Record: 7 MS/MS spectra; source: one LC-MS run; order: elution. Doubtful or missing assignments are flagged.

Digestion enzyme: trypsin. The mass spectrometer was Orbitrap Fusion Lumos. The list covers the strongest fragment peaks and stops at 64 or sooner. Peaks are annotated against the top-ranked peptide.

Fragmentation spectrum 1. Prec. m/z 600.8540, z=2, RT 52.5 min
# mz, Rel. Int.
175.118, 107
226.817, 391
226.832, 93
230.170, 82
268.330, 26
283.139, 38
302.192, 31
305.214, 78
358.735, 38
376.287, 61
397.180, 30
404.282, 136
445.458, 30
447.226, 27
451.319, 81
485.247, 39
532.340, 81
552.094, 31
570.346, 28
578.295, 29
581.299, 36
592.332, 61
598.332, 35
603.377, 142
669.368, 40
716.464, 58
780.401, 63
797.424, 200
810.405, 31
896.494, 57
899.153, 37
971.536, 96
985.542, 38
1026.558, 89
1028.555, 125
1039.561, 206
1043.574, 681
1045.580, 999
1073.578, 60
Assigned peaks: {"y1 +R": 175.118, "y5": 485.247, "y6 +L": 598.332, "y7 +A": 669.368, "y8 +Q": 797.424, "b1 +[TMTpro]-V": 404.282, "b2 +Q": 532.340, "b3 +A": 603.377, "b4 +L": 716.464, "y4-NH3": 397.180, "y6-NH3": 581.299, "y8-NH3": 780.401, "a1": 376.287, "prec-NH3^2": 592.332, "whole tag": 305.214}
Candidate: [TMTpro]-VQALAD[Dehydrated]AAR (confidence 85%)
Calculated mass: 1199.6947 Da; Precursor mass error: -1.1 ppm; Residues whose order the peaks leave open: A5-A8

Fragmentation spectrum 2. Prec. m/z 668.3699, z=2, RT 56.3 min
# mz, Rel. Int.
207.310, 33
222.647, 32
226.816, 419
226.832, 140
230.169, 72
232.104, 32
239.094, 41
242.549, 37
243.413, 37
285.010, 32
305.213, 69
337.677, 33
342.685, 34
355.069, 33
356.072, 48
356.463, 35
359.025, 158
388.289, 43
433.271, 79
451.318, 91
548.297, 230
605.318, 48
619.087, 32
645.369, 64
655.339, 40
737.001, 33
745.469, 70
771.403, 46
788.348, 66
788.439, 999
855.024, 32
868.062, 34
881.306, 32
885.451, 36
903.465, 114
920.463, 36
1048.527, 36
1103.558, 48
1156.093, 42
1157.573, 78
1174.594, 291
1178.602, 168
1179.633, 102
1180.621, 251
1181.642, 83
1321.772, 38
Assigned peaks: {"y7": 788.439, "y8 +N[Deamidated]": 903.465, "b1 +[TMTpro]-Q": 433.271, "b2 +N[Deamidated]": 548.297, "b3 +G": 605.318, "b7": 1048.527, "y7-NH3": 771.403, "whole tag": 305.213}
Candidate: [TMTpro]-QN[Deamidated]GPFAQIR (confidence 99%)
Calculated mass: 1334.7267 Da; Precursor mass error: -1.1 ppm; Residues whose order the peaks leave open: P4-Q7, I8-R9

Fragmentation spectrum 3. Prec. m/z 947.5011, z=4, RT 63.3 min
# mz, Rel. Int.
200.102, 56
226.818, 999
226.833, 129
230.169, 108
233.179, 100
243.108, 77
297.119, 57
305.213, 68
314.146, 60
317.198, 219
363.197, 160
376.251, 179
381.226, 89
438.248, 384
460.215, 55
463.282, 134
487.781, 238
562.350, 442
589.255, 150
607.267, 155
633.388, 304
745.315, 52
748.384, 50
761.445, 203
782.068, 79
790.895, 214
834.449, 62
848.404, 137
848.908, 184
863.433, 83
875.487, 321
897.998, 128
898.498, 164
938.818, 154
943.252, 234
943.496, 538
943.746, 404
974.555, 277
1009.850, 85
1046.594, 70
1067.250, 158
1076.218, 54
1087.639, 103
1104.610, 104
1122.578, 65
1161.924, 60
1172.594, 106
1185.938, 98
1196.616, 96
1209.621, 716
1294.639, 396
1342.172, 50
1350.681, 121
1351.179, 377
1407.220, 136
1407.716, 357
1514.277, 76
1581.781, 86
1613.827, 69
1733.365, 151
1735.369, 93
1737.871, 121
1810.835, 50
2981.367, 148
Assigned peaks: {"y3 +STR": 363.197, "y5 +ED": 607.267, "y12^2": 790.895, "y13^2 +D": 848.404, "y14 +D": 1810.835, "y15^3 +K[TMTpro]": 748.384, "y16^2 +T": 1172.594, "y16^3": 782.068, "y19^2 +LNE": 1350.681, "y20^2 +I": 1407.220, "b1 +[TMTpro]-A": 376.251, "b2 +S": 463.282, "b3 +V": 562.350, "b4 +A": 633.388, "b5 +Q": 761.445, "b6 +N": 875.487, "b7 +V": 974.555, "b8 +I": 1087.639, "b14^2": 1046.594, "y4-H2O": 460.215, "y5-H2O": 589.255, "y19-NH3^2": 1342.172, "prec-NH3^4": 943.252, "internal AQN": 314.146, "whole tag": 305.213, "y13^2 13C": 848.908, "prec-NH3^4 13C": 943.496, "prec-NH3^4 13C2": 943.746, "y19^2 13C": 1351.179, "y20^2 13C": 1407.716}
Candidate: [TMTpro]-ASVAQNVILNETK[TMTpro]DDATGNK[TMTpro]TD[Dehydrated]EDSTR (confidence 25%); or [TMTpro]-ASVAQNVILNETK[TMTpro]DDAT[Dehydrated]GNK[TMTpro]TDEDSTR (confidence 20%); or [TMTpro]-ASVAQNVILNETK[TMTpro]DDATGNK[TMTpro]T[Dehydrated]DEDSTR (confidence 20%); or [TMTpro]-ASVAQNVILNETK[TMTpro]DDATGNK[TMTpro]TDED[Dehydrated]STR (confidence 15%)

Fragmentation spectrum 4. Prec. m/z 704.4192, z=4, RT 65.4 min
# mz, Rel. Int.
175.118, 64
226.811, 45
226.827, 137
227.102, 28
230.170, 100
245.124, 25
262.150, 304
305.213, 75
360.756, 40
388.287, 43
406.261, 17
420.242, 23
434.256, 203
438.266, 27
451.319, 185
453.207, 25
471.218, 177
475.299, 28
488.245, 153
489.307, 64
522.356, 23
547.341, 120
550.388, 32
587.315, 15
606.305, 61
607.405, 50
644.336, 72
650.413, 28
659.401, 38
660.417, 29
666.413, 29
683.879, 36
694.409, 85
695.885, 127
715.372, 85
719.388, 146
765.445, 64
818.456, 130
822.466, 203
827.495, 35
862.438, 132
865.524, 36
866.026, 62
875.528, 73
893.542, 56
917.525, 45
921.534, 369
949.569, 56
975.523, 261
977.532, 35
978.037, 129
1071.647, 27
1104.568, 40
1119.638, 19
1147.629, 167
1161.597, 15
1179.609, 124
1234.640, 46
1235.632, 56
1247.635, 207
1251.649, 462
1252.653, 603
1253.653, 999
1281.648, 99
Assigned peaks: {"y1 +K[TMTpro]": 451.319, "y2 +A": 522.356, "y4 +GA": 650.413, "y6 +PQ": 875.528, "y6^2": 438.266, "y8 +PV": 1071.647, "y11^2 +PEK[TMTpro]": 865.524, "y13^2 +PA": 949.569, "b1 +[TMTpro]-N[Deamidated]": 420.242, "b3 +GE": 606.305, "b4 +L": 719.388, "b5 +V": 818.456, "b6 +V": 917.525, "whole tag": 305.213, "y11^2 13C": 866.026}
Candidate: [TMTpro]-N[Deamidated]GELVVPAPEK[TMTpro]PVPQGAAK[TMTpro] (confidence 90%)
Calculated mass: 2813.6473 Da; Precursor mass error: +0.2 ppm; Residues whose order the peaks leave open: G2-E3, P7-A8, P9-K11, P12-V13, P14-Q15, G16-A17

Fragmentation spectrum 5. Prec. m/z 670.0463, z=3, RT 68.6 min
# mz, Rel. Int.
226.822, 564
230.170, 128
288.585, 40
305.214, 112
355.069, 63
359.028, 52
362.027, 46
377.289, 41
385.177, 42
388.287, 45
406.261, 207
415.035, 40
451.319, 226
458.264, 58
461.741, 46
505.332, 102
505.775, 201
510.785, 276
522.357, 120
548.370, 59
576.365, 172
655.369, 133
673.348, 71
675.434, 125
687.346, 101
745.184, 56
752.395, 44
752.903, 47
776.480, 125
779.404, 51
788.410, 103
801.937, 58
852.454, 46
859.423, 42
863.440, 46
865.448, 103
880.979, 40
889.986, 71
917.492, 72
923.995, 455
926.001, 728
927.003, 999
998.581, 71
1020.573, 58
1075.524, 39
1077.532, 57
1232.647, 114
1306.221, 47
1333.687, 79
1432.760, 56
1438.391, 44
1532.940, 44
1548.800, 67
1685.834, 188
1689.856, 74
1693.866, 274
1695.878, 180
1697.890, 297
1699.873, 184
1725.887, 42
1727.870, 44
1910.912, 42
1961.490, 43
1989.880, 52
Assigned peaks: {"y1 +K[TMTpro]": 451.319, "y2 +A": 522.357, "y6": 1020.573, "y6^2": 510.785, "y8 +PD": 1232.647, "y9 +T": 1333.687, "y10 +V": 1432.760, "y11^2 +A": 752.395, "y12^2 +V": 801.937, "b1 +[TMTpro]-T": 406.261, "b2 +V": 505.332, "b3 +A": 576.365, "b4 +V": 675.434, "b5 +T": 776.480, "a3": 548.370, "whole tag": 305.214, "y11^2 13C": 752.903}
Candidate: [TMTpro]-TVAVTPDYAEIAK[TMTpro] with a sodium ion in place of a proton (+21.982 Da); the site is not settled (confidence 90%)

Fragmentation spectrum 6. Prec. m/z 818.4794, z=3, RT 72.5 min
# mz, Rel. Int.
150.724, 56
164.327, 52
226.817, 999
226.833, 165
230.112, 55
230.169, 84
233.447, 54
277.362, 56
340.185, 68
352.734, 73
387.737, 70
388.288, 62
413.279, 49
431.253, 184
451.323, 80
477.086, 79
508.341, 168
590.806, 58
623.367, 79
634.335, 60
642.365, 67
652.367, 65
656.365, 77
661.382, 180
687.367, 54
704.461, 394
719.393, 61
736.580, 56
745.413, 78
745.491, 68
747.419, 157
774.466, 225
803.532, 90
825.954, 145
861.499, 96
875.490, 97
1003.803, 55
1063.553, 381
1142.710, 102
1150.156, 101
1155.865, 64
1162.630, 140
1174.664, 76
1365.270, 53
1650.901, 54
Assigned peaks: {"y1 +K[TMTpro]": 451.323, "y2 +G": 508.341, "y4 +PV": 704.461, "y4^2": 352.734, "y5 +V": 803.532, "y8 +PIE": 1142.710, "b8": 1174.664, "b9^2 +H": 656.365, "b12 +PIE": 1650.901, "b12^2": 825.954, "b13^2 +V": 875.490, "internal PIE": 340.185}
Candidate: GLDVK[TMTpro]DLEHPIEVPVGK[TMTpro] (confidence 90%)
Calculated mass: 2452.4187 Da; Precursor mass error: -0.9 ppm; Residues whose order the peaks leave open: G1-E8, P10-E12, P14-V15

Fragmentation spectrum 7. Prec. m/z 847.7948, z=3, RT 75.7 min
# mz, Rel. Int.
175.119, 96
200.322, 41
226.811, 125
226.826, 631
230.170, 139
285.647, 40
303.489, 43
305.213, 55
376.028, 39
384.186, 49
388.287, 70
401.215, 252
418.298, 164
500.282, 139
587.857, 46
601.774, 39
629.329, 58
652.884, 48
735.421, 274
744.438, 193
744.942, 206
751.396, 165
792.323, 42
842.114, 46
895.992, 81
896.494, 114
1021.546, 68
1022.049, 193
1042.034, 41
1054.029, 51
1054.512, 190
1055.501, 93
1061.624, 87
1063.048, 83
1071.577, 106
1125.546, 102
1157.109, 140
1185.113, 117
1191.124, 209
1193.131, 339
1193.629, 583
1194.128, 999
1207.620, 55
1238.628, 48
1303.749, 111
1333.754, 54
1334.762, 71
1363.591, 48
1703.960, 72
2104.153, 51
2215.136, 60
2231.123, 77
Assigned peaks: {"y1 +R": 175.119, "y3 +PE": 401.215, "y4 +V": 500.282, "y5 +E": 629.329, "y6 +K[TMTpro]": 1061.624, "y7^2 +L": 587.857, "y8 +E": 1303.749, "y10^2 +AL": 744.438, "y12 +TD": 1703.960, "y13^2 +S": 895.992, "b1 +[TMTpro]-I": 418.298, "b3 +W[Dioxidation]D": 751.396, "b6 +STD": 1054.512, "b7 +A": 1125.546, "b8 +L": 1238.628, "b12^2": 1021.546, "y3-NH3": 384.186, "y10-H2O^2": 735.421, "y15-NH3^2": 1054.029, "prec-NH3^3": 842.114, "whole tag": 305.213, "y10^2 13C": 744.942, "y13^2 13C": 896.494}
Candidate: [TMTpro]-IW[Dioxidation]DSTDALELK[TMTpro]EVPER (confidence 90%)
Calculated mass: 2540.3619 Da; Precursor mass error: +0.3 ppm; Residues whose order the peaks leave open: W2-D3, T5-D6, P14-E15